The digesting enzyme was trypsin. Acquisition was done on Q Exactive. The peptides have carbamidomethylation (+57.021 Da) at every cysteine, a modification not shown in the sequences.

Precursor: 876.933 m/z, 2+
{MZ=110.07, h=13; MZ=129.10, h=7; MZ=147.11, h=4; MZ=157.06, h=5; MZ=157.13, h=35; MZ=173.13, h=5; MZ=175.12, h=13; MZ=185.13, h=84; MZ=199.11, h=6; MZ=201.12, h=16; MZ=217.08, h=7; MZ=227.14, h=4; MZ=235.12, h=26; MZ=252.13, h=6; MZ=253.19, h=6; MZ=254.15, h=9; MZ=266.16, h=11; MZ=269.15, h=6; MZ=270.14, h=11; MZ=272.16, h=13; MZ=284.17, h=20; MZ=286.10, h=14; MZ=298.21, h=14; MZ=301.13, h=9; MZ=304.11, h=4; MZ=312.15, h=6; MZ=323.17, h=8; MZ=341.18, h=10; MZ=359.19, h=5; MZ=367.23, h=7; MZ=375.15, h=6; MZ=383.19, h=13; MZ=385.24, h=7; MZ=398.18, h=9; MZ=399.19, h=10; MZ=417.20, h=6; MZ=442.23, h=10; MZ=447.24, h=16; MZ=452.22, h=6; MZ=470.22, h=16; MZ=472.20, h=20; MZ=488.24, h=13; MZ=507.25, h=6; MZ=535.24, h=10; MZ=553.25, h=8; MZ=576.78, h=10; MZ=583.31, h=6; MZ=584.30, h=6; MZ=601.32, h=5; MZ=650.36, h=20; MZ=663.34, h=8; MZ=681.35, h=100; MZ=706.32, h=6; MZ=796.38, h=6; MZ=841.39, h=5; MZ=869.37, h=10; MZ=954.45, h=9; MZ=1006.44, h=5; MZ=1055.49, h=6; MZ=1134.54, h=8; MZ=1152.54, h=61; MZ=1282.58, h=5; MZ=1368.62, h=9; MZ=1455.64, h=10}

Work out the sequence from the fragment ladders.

The precursor at m/z 876.933, charge 2+, has a neutral mass of 1751.851 Da.

From the C-terminus, the y series, with water plus one proton (19.018) as its origin:
y1 147.11: +128.09 = K
y2 284.17: +137.06 = H
y3 447.24: +163.07 = Y
y4 584.30: +137.06 = H
y5 681.35: +97.05 = P
y6 796.38: +115.03 = D
y8 954.45: +158.07 = a gap that may be A + S, or G + T (this step gives no order)
y9 1055.49: +101.04 = T
y10 1152.54: +97.05 = P
y12 1368.62: +216.08 = a gap that may be D + T, or E + S (this step gives no order)
y13 1455.64: +87.02 = S
What is left from the last y ion to MH+: 297.22 = an open gap

b-ion series, N-terminus onward, starting at 1.007 (a proton):
b2 185.13: +184.12 = a gap that may be A + L/I (this step gives no order)
b3 298.21: +113.08 = L/I
b4 385.24: +87.03 = S
b6 601.32: +216.08 = a gap that may be D + T, or E + S (this step gives no order)

From these steps alone: [184.12 Da]LS[216.08 Da]PT[158.07 Da]DPHYHK. L = Leu or Ile.

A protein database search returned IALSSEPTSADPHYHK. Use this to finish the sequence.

IA accounts for the 184.12 gap (calc. 184.121).
SE accounts for the 216.08 gap (calc. 216.075).
SA accounts for the 158.07 gap (calc. 158.069).
The whole peptide comes to 1751.848 Da, against 1751.851 measured.

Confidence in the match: confident, 99%
Fragment annotation:
110.07  H immonium
129.10  y1-H2O
147.11  y1
157.13  a2
173.13  int. LS-CO
185.13  b2
199.11  int. PT
201.12  int. LS
217.08  int. SE
235.12  int. PH
254.15  int. ALS-H2O
266.16  y2-H2O
272.16  int. ALS
284.17  y2
286.10  int. SSE-H2O
298.21  b3
301.13  int. HY
304.11  int. SSE
359.19  int. ALSS
367.23  b4-H2O
375.15  int. TSAD
385.24  b4
398.18  int. PHY
417.20  int. LSSE
447.24  y3
472.20  int. PTSAD
535.24  int. PHYH
576.78  y10 2+
583.31  b6-H2O
584.30  y4
601.32  b6
681.35  y5
796.38  y6
954.45  y8
1055.49  y9
1134.54  y10-H2O
1152.54  y10
1368.62  y12
1455.64  y13